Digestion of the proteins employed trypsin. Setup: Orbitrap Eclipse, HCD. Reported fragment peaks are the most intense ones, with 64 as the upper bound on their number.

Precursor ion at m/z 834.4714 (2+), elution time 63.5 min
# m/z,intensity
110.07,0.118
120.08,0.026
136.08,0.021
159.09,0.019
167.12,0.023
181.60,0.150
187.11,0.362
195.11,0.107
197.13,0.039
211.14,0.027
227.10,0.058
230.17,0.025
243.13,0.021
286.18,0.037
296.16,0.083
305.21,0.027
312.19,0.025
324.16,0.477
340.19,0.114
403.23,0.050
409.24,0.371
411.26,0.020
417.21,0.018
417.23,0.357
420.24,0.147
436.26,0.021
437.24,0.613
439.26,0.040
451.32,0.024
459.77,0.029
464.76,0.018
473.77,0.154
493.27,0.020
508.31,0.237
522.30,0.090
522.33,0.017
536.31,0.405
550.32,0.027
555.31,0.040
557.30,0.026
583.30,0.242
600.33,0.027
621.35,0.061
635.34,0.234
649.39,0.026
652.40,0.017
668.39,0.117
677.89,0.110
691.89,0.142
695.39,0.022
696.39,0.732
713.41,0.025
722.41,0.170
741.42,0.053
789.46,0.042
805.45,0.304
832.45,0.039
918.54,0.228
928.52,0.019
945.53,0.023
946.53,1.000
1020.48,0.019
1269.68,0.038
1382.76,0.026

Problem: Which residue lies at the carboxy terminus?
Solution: A = alanine.

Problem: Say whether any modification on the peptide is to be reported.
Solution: Yes; a TMTpro tag on the N-terminus.

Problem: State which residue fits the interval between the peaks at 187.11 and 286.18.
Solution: A difference of 99.07 is observed; it matches valine (V), residue mass 99.07.

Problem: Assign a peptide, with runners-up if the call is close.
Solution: {"[+304.2071]-DYLHLPPEIVPA": "99%"}

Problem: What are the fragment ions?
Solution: 946.53 [b5], 696.39 [b3], 437.24 [internal-LPPE], 324.16 [internal-PPE], 536.31 [internal-PPEIV], 187.11 [y2], 583.30 [b2], 635.34 [b8^2+], 918.54 [a5], 722.41 [y7], 420.24 [b1], 691.89 [b9^2+], 110.07 [imm H], 668.39 [a3], 340.19 [internal-PEI], 195.11 [internal-PP], 522.30 [b6^2+], 227.10 [internal-PE], 741.42 [b10^2+], 439.26 [internal-PEIV], 555.31 [a2], 197.13 [internal-VP], 1269.68 [b8], 286.18 [y3], 211.14 [internal-LP], 305.21 [cleaved tag], 1382.76 [b9], 167.12 [internal-PP-CO], 136.08 [imm Y], 243.13 [internal-EI], 928.52 [b5-H2O]

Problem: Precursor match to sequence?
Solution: That is an error of +1.6 ppm, since the calculated m/z is 834.4700.

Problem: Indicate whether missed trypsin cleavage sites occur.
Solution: No missed cleavages.

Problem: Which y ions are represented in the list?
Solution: y2, y3 and y7.

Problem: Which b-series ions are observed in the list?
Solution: b1, b2, b3, b5, b6, b8, b9 and b10.